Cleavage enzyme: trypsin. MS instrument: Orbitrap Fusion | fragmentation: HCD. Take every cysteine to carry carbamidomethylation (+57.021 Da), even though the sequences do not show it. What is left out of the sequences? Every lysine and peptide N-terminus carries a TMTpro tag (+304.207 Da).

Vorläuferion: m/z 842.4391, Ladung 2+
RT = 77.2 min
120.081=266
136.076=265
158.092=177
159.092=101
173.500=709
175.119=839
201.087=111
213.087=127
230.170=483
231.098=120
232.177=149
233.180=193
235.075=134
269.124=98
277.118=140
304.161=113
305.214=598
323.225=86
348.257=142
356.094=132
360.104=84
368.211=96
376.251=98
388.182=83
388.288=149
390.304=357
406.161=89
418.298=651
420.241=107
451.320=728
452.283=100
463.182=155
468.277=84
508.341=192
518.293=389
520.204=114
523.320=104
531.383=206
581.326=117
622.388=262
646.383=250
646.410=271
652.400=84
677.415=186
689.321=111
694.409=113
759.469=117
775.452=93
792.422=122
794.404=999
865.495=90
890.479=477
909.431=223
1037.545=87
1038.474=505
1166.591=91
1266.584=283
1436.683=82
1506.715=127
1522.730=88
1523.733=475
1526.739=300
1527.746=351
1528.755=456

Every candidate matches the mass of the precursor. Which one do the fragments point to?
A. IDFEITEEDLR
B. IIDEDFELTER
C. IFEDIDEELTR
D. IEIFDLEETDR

Option B, IIDEDFELTER. Per candidate, the matched b and y ions number 3 for A, 14 for B, 7 for C and 3 for D.

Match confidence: very strong, 99%
Matched peaks: 120.08 [immonium F] | 158.09 [y1-NH3] | 175.12 [y1] | 213.09 [internal TE-H2O] | 231.10 [internal TE] | 277.12 [internal FE] | 304.16 [y2] | 305.21 [intact tag] | 360.10 [internal DED] | 388.18 [y3-NH3] | 390.30 [a1] | 418.30 [b1] | 518.29 [y4] | 531.38 [b2] | 646.41 [b3] | 775.45 [b4] | 794.40 [y6] | 890.48 [b5] | 909.43 [y7] | 1037.55 [b6] | 1038.47 [y8] | 1166.59 [b7] | 1266.58 [y10]